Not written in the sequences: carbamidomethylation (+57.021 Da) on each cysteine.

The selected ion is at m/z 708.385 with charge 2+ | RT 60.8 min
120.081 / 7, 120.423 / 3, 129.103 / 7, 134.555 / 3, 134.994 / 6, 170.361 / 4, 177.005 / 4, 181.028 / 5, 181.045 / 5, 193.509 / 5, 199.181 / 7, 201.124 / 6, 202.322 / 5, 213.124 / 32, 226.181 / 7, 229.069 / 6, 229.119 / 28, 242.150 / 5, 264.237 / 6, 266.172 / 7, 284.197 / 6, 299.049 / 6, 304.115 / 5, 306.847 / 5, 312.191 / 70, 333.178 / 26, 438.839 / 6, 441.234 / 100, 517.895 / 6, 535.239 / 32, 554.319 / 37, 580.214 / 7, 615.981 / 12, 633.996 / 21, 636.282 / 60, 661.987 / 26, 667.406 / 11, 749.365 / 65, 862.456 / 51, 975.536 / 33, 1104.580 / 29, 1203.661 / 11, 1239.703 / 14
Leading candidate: (ac)-GIVELLLTSDGEK
ID confidence: 99%
Theoretical neutral mass: 1414.7555 Da
Cleavages seen: 8 of 12
Peak assignments: 129.103: y1-H2O | 201.124: internal VE-CO | 213.124: b2 | 229.119: internal VE | 284.197: a3 | 304.115: internal TSD | 312.191: b3 | 333.178: y3 | 441.234: b4 | 535.239: y5 | 554.319: b5 | 636.282: y6 | 667.406: b6 | 749.365: y7 | 862.456: y8 | 975.536: y9 | 1104.580: y10 | 1203.661: y11

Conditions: Organism(s): Homo sapiens. The digesting enzyme was trypsin. Fragmentation by HCD.